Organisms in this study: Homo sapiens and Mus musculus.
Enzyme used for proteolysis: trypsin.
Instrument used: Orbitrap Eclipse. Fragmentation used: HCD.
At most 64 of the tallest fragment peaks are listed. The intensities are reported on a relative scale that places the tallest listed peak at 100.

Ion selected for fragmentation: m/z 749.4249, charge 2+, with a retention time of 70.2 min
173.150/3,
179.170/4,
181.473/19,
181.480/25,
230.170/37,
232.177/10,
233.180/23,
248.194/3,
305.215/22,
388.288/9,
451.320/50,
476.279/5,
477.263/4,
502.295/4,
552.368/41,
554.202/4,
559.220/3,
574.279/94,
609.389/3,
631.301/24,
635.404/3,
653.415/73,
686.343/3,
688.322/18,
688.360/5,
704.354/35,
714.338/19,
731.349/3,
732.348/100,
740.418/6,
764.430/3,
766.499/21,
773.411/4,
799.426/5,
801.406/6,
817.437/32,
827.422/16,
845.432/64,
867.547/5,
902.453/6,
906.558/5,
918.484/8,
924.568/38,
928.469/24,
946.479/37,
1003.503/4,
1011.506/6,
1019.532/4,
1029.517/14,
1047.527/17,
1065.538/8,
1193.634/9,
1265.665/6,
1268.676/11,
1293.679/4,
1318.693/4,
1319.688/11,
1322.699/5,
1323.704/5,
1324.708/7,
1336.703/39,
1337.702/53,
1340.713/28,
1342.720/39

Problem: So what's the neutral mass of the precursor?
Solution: Mass (neutral) 1496.835 Da, computed as (m/z − 1.00728) × 2.

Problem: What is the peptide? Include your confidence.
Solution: [TMTpro]-DGD[Dehydrated]GTITTK[TMTpro]
Confidence: 0.85

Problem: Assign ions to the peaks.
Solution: 305.215: whole tag, 451.320: y1, 477.263: b2, 502.295: y7-H2O++, 552.368: y2, 574.279: b3, 631.301: b4, 635.404: y3-H2O, 653.415: y3, 704.354: a5, 714.338: b5-H2O, 732.348: b5, 740.418: prec-H2O++, 766.499: y4, 817.437: a6, 827.422: b6-H2O, 845.432: b6, 867.547: y5, 906.558: y6-H2O, 918.484: a7, 924.568: y6, 928.469: b7-H2O, 946.479: b7, 1019.532: a8, 1029.517: b8-H2O, 1047.527: b8

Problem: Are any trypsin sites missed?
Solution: None present.

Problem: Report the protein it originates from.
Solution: Calmodulin-1 (CALM1, P0DP23, Homo sapiens), residues 23 to 31; it is shared, with other genes numbering 1.

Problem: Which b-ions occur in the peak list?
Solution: b2, b3, b4, b5, b6, b7 and b8.